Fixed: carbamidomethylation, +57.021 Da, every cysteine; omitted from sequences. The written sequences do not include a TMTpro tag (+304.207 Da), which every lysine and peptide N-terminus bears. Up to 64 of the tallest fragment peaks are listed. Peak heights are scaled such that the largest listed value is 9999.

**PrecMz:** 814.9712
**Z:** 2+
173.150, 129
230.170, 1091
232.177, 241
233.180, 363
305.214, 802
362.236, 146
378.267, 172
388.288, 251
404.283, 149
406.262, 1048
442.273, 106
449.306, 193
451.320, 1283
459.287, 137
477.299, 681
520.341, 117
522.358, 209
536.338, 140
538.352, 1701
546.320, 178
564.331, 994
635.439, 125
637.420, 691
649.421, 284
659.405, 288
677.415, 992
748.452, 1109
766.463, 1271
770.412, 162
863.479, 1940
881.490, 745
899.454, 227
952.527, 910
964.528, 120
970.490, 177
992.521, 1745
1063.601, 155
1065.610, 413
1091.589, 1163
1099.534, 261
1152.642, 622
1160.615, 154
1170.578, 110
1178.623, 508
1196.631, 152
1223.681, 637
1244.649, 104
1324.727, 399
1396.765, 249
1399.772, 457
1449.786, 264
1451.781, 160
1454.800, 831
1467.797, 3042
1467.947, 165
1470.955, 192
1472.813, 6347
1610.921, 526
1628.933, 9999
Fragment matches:
- 451.32: y1 +K
- 538.35: y2 +S
- 637.42: y3 +V
- 766.46: y4 +E
- 881.49: y5 +D
- 952.53: y6 +A
- 1065.61: y7 +L
- 1152.64: y8 +S
- 1223.68: y9 +A
- 406.26: b1 +T
- 477.30: b2 +A
- 564.33: b3 +S
- 677.42: b4 +L
- 748.45: b5 +A
- 863.48: b6 +D
- 992.52: b7 +E
- 1091.59: b8 +V
- 1178.62: b9 +S
- 520.34: y2-H2O
- 459.29: b2-H2O
- 546.32: b3-H2O
- 659.41: b4-H2O
- 1160.62: b9-H2O
- 378.27: a1
- 449.31: a2
- 536.34: a3
- 649.42: a4
- 964.53: a7
- 1063.60: a8
- 1628.93: precursor
- 305.21: tag ion
Rank 1: TASLADEVSK (99%)
PTMs: only the fixed ones | Calculated monoisotopic mass: 1627.9278 Da | Cleavages seen: 9 of 9 | Source protein: C-1-tetrahydrofolate synthase, cytoplasmic (LOC103050569, A0A9F2R0I5) | Residues: 199-208 | Organism: Python bivittatus | Observed mass: 1627.928 Da

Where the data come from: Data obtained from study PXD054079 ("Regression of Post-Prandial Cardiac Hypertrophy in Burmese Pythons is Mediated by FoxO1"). Material from Python bivittatus was analysed. Conditions of this sample: material: heart ventricle tissue; mixed: pooled feeding timepoints (TMT multiplex). The digest was prepared with trypsin. Acquisition instrument: Q Exactive HF-X. Note that fragments of known charge are reported as if singly charged.